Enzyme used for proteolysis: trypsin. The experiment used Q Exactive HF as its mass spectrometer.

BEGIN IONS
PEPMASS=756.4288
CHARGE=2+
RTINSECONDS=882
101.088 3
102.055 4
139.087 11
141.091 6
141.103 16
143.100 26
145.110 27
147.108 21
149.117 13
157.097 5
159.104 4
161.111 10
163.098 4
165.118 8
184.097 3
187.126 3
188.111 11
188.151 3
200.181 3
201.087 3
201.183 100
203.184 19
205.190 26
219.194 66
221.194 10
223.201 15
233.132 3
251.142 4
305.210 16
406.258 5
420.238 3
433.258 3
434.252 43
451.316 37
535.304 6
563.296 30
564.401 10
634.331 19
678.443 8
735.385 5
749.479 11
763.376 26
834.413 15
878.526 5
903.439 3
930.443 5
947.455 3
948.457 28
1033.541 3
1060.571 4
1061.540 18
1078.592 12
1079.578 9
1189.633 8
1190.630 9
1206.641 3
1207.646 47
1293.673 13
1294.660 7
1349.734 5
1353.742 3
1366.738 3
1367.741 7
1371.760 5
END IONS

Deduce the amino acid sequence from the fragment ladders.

In neutral form, the 2+ precursor at m/z 756.4288 has a mass of 1510.843 Da.

Reading from the C-terminal end, the y series starts at water plus a proton (19.018):
y1 451.316: +432.298 = K(+304.21)
y2 564.401: +113.085 = L/I
y3 678.443: +114.042 = N
y4 749.479: +71.036 = A
y5 878.526: +129.047 = E
y7 1078.592: +200.066 = tentatively A + E, or C + P, order unknown
MH+ minus the last y ion: 433.26 = E with the terminal +304.21

Beginning at a proton (1.007), read the b ions from the N-terminus:
b1 434.252: +433.245 = E with the terminal +304.21
b2 563.296: +129.044 = E
b3 634.331: +71.035 = A
b4 763.376: +129.045 = E
b5 834.413: +71.037 = A
b6 948.457: +114.044 = N
b7 1061.540: +113.083 = L/I
From the last b ion to the whole peptide (MH+ - H2O): 432.30 = K(+304.21)

The matched peptide reads (itraq8)-EEAEANLK(itraq8) and has a calculated mass of 1510.845 Da. The steps do not tell L from I, so the letters chosen there are not shown by the ladders.

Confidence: 0.99
Peak labels: 451.316 = y1+, 564.401 = y2+, 678.443 = y3+, 749.479 = y4+, 878.526 = y5+, 1078.592 = y7+, 434.252 = b1+, 563.296 = b2+, 634.331 = b3+, 763.376 = b4+, 834.413 = b5+, 948.457 = b6+, 1061.540 = b7+, 930.443 = b6-H2O+, 406.258 = a1+, 535.304 = a2+, 735.385 = a4+, 1033.541 = a7+, 102.055 = imm E, 305.210 = whole tag